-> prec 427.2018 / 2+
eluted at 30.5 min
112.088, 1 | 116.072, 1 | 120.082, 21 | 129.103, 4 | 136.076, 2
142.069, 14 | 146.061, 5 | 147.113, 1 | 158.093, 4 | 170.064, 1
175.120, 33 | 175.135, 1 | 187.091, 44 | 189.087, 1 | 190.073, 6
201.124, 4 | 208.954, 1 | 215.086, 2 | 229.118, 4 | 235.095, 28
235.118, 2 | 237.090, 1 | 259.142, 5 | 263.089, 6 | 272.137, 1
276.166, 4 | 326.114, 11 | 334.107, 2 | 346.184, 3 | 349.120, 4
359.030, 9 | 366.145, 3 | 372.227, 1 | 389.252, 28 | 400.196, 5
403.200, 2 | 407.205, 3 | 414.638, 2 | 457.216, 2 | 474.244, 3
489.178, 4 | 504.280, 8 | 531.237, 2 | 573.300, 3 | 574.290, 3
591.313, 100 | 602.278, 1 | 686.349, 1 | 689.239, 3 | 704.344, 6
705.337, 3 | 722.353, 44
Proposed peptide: MMSDLTR (prob. 99%)
Monoisotopic mass: 852.3834 Da
Error: +6.7 ppm
Matched intensity: 62%
Observed mass: 852.389 Da
Ions assigned:
m/z 175.120: y1
m/z 276.166: y2
m/z 389.252: y3
m/z 504.280: y4
m/z 591.313: y5
m/z 722.353: y6
m/z 263.089: b2
m/z 158.093: y1-NH3
m/z 259.142: y2-NH3
m/z 372.227: y3-NH3
m/z 573.300: y5-H2O
m/z 574.290: y5-NH3
m/z 704.344: y6-H2O
m/z 235.095: a2
m/z 201.124: internal DL-CO
m/z 229.118: internal DL
m/z 334.107: internal MSD
m/z 112.088: imm(R-NH3)

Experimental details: Material from Homo sapiens was analysed. Fragmentation was carried out by HCD.